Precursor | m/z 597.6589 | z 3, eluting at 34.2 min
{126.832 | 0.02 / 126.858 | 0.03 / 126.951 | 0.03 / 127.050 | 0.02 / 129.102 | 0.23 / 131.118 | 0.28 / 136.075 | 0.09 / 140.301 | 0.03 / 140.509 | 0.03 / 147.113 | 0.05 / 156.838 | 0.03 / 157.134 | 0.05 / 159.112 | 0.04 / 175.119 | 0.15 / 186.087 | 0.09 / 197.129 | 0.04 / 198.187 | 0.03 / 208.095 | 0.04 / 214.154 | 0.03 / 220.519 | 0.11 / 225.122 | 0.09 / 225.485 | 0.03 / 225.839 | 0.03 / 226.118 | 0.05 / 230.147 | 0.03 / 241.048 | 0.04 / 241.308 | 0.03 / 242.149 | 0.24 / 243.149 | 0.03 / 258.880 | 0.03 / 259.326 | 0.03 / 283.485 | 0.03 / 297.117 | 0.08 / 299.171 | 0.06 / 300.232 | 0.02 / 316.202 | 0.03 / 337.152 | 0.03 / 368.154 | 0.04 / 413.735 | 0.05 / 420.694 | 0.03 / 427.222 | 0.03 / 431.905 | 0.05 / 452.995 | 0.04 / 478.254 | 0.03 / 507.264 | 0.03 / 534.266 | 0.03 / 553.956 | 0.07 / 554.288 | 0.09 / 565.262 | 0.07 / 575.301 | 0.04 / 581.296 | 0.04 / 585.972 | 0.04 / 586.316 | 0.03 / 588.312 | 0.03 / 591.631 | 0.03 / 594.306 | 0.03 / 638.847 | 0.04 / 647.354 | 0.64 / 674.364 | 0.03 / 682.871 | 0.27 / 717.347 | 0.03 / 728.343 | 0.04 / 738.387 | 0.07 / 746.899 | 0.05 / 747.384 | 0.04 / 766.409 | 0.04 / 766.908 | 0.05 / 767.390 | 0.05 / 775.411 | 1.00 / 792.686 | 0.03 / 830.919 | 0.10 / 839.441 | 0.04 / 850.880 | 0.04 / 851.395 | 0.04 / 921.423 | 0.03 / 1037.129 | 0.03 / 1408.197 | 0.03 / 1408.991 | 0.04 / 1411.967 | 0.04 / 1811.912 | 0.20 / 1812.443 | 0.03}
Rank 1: LQGQAPGALEAGAAPAGRR (secure, 99%)
Modified residues: none | Taxon: Homo sapiens | Neutral mass: 1789.955 Da
Peak assignments: 175.119 y1; 186.087 int(QG); 214.154 a2; 225.122 b2-NH3; 226.118 int(APG); 242.149 b2; 299.171 b3; 413.735 y9^2; 478.254 y10^2; 647.354 y14^2; 674.364 y15-NH3^2; 682.871 y15^2; 746.899 y16^2; 766.409 y17-H2O^2; 766.908 y17-H2O^2 iso1; 775.411 y17^2; 839.441 y18^2

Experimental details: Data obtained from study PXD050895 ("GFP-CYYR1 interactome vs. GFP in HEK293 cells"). The sample material stems from Homo sapiens. GFP-Trap pull-down from transfected HEK293 lysates, on-bead trypsin/LysC digestion, C18 StageTip desalting; nanoLC (50 cm C18, 91 min gradient) on Q Exactive HF-X, data-dependent top-20 HCD, label-free quantification. The protein sample was treated with trypsin for digestion. For these measurements the instrument was Q Exactive HF-X and fragmentation was done by HCD.